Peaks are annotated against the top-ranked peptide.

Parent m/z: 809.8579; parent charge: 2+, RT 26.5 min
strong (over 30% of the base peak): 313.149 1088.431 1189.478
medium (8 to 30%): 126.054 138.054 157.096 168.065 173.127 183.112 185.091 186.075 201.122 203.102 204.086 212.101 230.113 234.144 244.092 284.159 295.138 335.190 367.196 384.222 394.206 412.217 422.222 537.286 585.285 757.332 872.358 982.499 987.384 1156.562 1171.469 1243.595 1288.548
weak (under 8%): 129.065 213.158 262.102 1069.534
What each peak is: y(11) = 1189.478, b(4)-H2O = 313.149, y(10) = 1088.431, int. TT-H2O = 185.091, y(9) = 987.384, y(4) = 422.222, b(5)-H2O = 412.217, y(5) = 585.285, y(7) = 757.332, y(12) = 1288.548, y(8) = 872.358, int. TV-CO = 173.127, int. TV = 201.122, b(3)-H2O = 212.101, y(3) = 335.190, y(2) = 234.144, b(3) = 230.113, y(11)-H2O = 1171.469, int. TT = 203.102, int. TV-H2O = 183.112, b(2) = 129.065
Likeliest peptide: GATTVTTDDGDYSTSK
Estimated confidence: high
Modified residues: none
Mass error: +0.4 ppm
Matched intensity: 62%
Backbone bonds with an ion: 12 of 15
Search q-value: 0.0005
Source protein: Junction plakoglobin a (JUP, A0A671TTF4)
Protein positions: 32-47
Peptide ends: one end was not made by the enzyme

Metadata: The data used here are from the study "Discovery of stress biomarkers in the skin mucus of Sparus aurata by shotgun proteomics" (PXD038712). Sample species: Sparus aurata. Cleaved with trypsin. The mass spectrometer used for acquisition was Q Exactive.